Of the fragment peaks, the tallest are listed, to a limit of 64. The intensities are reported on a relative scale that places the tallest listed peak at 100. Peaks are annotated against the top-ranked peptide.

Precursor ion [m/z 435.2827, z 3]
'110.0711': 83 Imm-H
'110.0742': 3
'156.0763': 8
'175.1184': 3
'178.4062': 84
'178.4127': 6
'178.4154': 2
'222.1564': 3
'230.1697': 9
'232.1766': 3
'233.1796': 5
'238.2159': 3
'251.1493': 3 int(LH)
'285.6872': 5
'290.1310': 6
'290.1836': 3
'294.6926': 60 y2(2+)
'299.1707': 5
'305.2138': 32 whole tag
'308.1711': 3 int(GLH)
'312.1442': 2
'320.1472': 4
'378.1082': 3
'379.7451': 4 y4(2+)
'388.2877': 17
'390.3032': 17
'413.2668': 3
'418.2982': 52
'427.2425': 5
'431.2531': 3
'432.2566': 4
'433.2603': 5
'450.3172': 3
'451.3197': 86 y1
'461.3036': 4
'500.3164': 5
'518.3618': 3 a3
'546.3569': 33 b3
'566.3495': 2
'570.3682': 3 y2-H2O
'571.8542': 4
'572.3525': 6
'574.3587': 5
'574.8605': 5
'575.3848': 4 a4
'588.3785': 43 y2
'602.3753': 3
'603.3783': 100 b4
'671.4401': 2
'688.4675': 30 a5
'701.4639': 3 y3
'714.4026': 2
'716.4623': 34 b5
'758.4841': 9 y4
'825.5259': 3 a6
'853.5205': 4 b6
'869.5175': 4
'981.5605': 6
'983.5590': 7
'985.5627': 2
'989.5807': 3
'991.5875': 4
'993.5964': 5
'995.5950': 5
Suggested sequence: (tmtpro)-GLAGLHK(tmtpro)
How sure: 60%
Lower-ranked matches: n/a
Precursor neutral mass: 1302.826 Da

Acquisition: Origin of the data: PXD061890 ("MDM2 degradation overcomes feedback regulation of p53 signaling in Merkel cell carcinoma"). Organism: Homo sapiens. Digestion: trypsin. Acquisition: HCD on Orbitrap Fusion Lumos.